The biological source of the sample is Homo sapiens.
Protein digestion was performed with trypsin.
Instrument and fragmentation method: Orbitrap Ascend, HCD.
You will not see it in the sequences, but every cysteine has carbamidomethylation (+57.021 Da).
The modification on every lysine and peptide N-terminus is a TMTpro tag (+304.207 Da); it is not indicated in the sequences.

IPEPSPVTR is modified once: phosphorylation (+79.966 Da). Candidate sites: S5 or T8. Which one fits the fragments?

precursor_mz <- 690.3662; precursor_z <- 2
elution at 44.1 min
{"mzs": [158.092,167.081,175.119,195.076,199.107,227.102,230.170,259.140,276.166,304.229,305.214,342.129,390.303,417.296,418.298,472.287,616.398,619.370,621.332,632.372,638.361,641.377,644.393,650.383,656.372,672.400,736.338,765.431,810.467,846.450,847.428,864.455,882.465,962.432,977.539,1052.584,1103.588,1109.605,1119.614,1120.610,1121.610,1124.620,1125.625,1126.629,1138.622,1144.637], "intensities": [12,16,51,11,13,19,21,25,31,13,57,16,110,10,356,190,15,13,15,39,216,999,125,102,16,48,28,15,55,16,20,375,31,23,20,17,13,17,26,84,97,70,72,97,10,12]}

IPEPS(+79.97)PVTR, with S5 as the site. y2 at 276.166 and y4 at 472.287 can be explained by S5 but not by T8.

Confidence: high, 99%
Ions assigned: 158.09: y1-NH3; 175.12: y1; 199.11: internal-PE-CO; 227.10: internal-PE; 259.14: y2-NH3; 276.17: y2; 305.21: intact tag; 390.30: a1; 418.30: b1; 472.29: y4; 616.40: a3; 638.36: y6-H3PO4; 641.38: precursor-H3PO4++; 644.39: b3; 736.34: y6; 810.47: b5-H3PO4; 864.46: y8-H3PO4; 962.43: y8